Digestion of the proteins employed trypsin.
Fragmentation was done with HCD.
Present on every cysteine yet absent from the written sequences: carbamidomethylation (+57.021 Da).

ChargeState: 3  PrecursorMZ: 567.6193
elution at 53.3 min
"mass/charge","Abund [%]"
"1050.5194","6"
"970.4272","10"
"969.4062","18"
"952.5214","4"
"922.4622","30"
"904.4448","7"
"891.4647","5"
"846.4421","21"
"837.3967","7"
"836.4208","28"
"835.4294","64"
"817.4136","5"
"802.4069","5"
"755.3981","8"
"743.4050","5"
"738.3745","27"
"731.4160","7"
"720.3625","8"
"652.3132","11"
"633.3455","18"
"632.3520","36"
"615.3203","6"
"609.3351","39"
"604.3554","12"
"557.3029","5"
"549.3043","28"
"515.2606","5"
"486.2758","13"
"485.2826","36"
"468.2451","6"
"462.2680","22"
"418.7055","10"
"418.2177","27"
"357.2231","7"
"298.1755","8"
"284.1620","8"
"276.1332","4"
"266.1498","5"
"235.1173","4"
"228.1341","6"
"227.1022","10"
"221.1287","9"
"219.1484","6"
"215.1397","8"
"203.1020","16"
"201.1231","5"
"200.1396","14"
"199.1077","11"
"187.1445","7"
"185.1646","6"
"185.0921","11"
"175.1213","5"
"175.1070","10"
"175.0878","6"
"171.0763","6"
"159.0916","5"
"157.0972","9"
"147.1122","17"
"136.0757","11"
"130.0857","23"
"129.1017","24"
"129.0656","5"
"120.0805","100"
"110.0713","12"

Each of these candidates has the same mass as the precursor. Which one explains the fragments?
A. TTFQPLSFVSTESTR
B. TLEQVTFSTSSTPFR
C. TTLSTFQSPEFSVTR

C

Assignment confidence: very strong, 99%
Fragment annotation: immonium F (120.0805) | a2+ (175.1070) | y1+ (175.1213) | b2-H2O+ (185.0921) | TL-CO internal (187.1445) | PE-CO internal (199.1077) | LS internal (201.1231) | b2+ (203.1020) | TL internal (215.1397) | PE internal (227.1022) | FQ internal (276.1332) | b3-H2O+ (298.1755) | y3-H2O+ (357.2231) | y7++ (418.2177) | y4+ (462.2680) | y5+ (609.3351) | y6-H2O+ (720.3625) | y6+ (738.3745) | y7-H2O+ (817.4136) | y7+ (835.4294) | y8-H2O+ (904.4448) | y8+ (922.4622) | y9+ (1050.5194)